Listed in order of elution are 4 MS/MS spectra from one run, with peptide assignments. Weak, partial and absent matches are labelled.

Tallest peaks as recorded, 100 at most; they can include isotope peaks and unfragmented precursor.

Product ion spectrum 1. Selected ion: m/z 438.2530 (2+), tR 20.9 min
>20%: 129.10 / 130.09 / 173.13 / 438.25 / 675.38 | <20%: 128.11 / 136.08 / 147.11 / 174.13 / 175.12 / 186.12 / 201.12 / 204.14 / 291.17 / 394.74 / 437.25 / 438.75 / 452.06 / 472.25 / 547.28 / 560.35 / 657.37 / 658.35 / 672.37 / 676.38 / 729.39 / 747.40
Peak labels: 147.11 (y1), 204.14 (y2), 291.17 (y3), 560.35 (y5), 675.38 (y6), 394.74 (y7(2+)), 201.12 (b2), 472.25 (b4), 672.37 (b6), 729.39 (b7), 129.10 (y1-H2O), 130.09 (y1-NH3), 186.12 (y2-H2O), 657.37 (y6-H2O), 658.35 (y6-NH3), 173.13 (a2), 438.25 (precursor(2+)), 174.13 (a2+i), 438.75 (precursor(2+)+i), 676.38 (y6+i)
Suggested sequence: SIDRLSGK (99%)
Calculated mass: 874.4872 Da
Share of listed intensity explained: 84%
Bond coverage: 7 of 7
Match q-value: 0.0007

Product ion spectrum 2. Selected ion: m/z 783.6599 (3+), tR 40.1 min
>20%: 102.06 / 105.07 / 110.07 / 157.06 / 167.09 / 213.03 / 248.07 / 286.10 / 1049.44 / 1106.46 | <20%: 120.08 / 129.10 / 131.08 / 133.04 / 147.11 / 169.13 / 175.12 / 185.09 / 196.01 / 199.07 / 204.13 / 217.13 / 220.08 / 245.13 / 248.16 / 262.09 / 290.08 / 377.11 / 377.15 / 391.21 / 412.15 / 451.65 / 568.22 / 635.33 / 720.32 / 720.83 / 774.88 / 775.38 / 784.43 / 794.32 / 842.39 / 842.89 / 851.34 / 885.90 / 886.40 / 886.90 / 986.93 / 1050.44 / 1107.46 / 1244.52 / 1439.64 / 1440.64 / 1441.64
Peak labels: 147.11 (y1), 248.16 (y2), 568.22 (y4), 794.32 (y6), 1049.44 (y9), 1439.64 (y12), 720.32 (y12(2+)), 842.39 (y14(2+)), 885.90 (y15(2+)), 986.93 (y17(2+)), 248.07 (b2), 377.11 (b3), 129.10 (y1-H2O), 220.08 (a2), 391.21 (int(PVH[+57.0215])), 635.33 (int(PFPVH[+57.0215])), 102.06 (immonium E), 110.07 (immonium H), 120.08 (immonium F), 133.04 (immonium C(cam)), 720.83 (y12(2+)+i), 842.89 (y14(2+)+i), 886.40 (y15(2+)+i), 886.90 (y15(2+)+2i), 1050.44 (y9+i), 1440.64 (y12+i), 1441.64 (y12+2i)
Suggested sequence: SC[+57.0215]ESDSPFPVH[+57.0215]PGTPEC[+57.0215]C[+57.0215]TK (60%); or SC[+57.0215]ESDSPFPVHPGTPE[+57.0215]C[+57.0215]C[+57.0215]TK (10%)
Same sequence; the site is what is uncertain.

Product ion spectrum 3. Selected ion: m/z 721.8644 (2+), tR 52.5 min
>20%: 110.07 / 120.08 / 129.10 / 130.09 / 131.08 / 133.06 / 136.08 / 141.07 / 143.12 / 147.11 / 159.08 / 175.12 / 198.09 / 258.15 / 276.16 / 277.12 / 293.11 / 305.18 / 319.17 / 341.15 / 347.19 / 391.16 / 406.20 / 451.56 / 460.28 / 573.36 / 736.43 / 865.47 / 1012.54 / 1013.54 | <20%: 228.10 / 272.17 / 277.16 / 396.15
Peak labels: 147.11 (y1), 276.16 (y2), 347.19 (y3), 460.28 (y4), 573.36 (y5), 736.43 (y6), 865.47 (y7), 1012.54 (y8), 159.08 (b2), 129.10 (y1-H2O), 130.09 (y1-NH3), 258.15 (y2-H2O), 141.07 (b2-H2O), 198.09 (b3-H2O), 131.08 (a2), 277.12 (int(FE)), 277.16 (int(YI)), 293.11 (int(EY)), 391.16 (int(NFE)), 406.20 (int(EYI)), 120.08 (immonium F), 136.08 (immonium Y), 1013.54 (y8+i)
Suggested sequence: ASGTNFEYIIAEK (99%)
Calculated mass: 1441.7089 Da
Share of listed intensity explained: 81%
Bond coverage: 9 of 12
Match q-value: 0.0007

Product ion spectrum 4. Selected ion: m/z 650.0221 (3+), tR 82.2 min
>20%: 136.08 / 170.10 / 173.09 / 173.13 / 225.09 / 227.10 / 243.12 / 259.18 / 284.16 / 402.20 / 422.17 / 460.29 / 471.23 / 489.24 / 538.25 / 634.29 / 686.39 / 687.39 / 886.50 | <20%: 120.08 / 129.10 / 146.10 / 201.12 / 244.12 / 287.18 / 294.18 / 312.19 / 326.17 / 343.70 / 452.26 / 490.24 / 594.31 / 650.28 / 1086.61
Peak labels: 460.29 (y4), 686.39 (y6), 343.70 (y6(2+)), 886.50 (y8), 1086.61 (y10), 287.18 (b2), 402.20 (b3), 489.24 (b4), 471.23 (b4-H2O), 634.29 (b5-H2O), 259.18 (a2), 173.13 (int(TV-CO)), 201.12 (int(TV)), 227.10 (int(PE)), 294.18 (int(PIT-H2O)), 312.19 (int(PIT)), 326.17 (int(VPE)), 120.08 (immonium F), 136.08 (immonium Y), 490.24 (b4+i), 687.39 (y6+i)
Suggested sequence: [+26.0157]-LFDSYPITVTVPEVVSR (40%)

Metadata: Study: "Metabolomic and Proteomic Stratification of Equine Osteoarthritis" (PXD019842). The sample analysed here came from Equus caballus. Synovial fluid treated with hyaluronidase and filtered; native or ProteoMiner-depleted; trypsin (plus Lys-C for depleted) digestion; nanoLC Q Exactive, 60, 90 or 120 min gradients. Sample conditions: material: synovial fluid; extract: ProteoMiner depleted. Proteolysis: trypsin. MS instrument: Q Exactive.